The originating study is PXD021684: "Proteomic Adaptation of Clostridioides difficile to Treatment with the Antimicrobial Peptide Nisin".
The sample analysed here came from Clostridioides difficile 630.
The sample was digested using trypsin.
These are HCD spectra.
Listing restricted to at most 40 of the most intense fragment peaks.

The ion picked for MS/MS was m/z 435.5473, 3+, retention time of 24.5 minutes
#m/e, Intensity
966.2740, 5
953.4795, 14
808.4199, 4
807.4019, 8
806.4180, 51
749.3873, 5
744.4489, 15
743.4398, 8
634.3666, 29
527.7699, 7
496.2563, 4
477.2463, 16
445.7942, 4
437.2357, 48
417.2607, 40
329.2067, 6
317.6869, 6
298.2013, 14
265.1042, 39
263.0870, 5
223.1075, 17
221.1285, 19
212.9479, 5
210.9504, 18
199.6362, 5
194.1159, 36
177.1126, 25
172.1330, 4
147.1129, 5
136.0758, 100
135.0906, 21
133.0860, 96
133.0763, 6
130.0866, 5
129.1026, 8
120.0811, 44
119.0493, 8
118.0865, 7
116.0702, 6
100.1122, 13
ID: YSTFGDSRPFK [very strong]
Mods: none
Theoretical neutral mass: 1303.6197 Da
Share of listed intensity explained: 39%
From protein: L,D-TPase catalytic domain-containing protein (CD630_29630, Q184F4)
Neutral mass: 1303.620 Da
Stretches of unproven order: Y1-S2, S7-F10
Peak identities:
imm F 120.0811
y1-H2O 129.1026
y1-NH3 130.0866
imm Y 136.0758
y1 147.1129
a2 223.1075
y5++ 317.6869
y8++ 477.2463
y9++ 527.7699
y5 634.3666
y6 749.3873
y7 806.4180
y8 953.4795